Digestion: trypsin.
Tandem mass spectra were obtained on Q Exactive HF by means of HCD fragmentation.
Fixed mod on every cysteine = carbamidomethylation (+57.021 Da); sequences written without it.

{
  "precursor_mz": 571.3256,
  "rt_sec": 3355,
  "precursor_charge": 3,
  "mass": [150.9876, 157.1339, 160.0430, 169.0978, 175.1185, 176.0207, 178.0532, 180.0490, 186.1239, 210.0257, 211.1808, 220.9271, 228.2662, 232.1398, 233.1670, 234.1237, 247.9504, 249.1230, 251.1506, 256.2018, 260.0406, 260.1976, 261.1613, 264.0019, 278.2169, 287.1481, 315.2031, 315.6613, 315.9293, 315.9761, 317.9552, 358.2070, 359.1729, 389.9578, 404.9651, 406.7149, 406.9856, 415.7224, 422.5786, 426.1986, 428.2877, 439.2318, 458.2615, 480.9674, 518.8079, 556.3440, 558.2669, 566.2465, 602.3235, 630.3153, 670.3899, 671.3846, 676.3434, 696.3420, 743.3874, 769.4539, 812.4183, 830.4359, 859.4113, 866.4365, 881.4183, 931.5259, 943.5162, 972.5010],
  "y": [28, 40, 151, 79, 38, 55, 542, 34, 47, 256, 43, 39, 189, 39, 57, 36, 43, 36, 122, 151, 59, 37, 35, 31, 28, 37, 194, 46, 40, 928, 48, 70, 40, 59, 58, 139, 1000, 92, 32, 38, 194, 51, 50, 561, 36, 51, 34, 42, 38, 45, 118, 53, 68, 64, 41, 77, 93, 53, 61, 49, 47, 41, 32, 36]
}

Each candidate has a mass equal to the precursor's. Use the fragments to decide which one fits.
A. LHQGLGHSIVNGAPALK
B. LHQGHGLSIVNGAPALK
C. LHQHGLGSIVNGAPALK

Answer: B
Matching b and y ions: 10 for A, 13 for B and 11 for C.

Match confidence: 99%
Marked peaks:
  251.15 b2
  260.20 y2
  287.15 b5++
  315.66 b6++
  406.71 b8-H2O++
  415.72 b8++
  428.29 y4
  556.34 y6
  630.32 b6
  670.39 y7
  743.39 b7
  769.45 y8
  812.42 b8-H2O
  830.44 b8
  943.52 b9